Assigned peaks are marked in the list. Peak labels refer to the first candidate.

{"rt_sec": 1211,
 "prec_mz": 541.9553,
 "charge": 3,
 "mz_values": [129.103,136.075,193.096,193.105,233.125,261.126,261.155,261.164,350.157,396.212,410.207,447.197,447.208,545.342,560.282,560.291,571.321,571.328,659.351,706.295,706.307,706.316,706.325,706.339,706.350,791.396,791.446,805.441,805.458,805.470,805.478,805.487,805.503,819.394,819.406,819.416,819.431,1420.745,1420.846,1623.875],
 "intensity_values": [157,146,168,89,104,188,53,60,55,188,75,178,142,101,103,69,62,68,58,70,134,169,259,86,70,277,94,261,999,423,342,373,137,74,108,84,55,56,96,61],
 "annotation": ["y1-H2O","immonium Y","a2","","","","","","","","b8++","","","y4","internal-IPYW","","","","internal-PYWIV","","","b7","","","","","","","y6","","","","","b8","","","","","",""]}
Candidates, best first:
- GYGEKNGIPYWIVK (confidence 60%)
Precursor neutral mass: 1622.844 Da

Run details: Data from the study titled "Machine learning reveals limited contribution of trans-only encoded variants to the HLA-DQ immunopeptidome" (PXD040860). The sample derives from Homo sapiens. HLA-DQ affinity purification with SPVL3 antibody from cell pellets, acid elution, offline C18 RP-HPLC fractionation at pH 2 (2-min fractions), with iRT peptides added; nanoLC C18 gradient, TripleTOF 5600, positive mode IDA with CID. The peptides were analyzed without enzymatic digestion. Instrument for these spectra: TripleTOF 5600.